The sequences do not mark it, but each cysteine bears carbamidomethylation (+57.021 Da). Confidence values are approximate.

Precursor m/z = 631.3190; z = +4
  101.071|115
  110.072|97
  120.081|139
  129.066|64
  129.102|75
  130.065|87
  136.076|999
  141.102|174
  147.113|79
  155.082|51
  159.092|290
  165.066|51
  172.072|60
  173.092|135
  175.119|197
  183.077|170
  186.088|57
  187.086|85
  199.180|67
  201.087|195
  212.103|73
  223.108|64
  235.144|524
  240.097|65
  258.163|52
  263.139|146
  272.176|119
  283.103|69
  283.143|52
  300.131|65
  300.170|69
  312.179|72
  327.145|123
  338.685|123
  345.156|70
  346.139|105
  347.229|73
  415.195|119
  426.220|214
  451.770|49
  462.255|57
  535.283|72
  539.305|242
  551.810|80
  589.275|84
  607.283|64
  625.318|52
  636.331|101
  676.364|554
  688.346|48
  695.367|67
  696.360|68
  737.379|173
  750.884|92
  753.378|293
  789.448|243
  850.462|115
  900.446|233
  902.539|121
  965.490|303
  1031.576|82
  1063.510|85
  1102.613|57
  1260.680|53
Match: YVGTWVNGQQEGTAELIHLNHR, confident, 99%
Modified residues: none | Formula: C111H168N34O34 | Theoretical neutral mass: 2521.2462 Da | Mass error: +0.3 ppm | Intensity explained: 66% | Backbone bonds with an ion: 13 of 21 | Organism: Homo sapiens | Observed mass: 2521.247 Da | Stretches of unproven order: Y1-V2, G3-W5, V6-Q10, G12-T13
Assigned peaks: 136.076 is imm(Y), 676.364 is y_5, 235.144 is a_2, 159.092 is imm(W), 789.448 is y_6, 539.305 is y_4, 900.446 is y_16-NH3++, 426.220 is y_3, 175.119 is y_1, 201.087 is internal-AE, 183.077 is internal-AE-H2O, 263.139 is b_2, 173.092 is internal-TA, 327.145 is internal-GTW-H2O, 338.685 is y_5++, 902.539 is y_7, 101.071 is imm(Q), 110.072 is imm(H), 750.884 is y_13-NH3++, 589.275 is b_5-H2O, 1031.576 is y_8, 551.810 is y_9++, 312.179 is y_2, 345.156 is internal-GTW, 695.367 is y_12++, 300.131 is internal-NGQ, 607.283 is b_5, 172.072 is internal-NG, 1102.613 is y_9, 186.088 is internal-GQ, 1260.680 is y_11, 155.082 is internal-TA-H2O, 451.770 is y_7++, 688.346 is b_6-H2O

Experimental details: In terms of species, the sample is from Homo sapiens. Protein cleavage by trypsin. MS2 fragmentation method: HCD.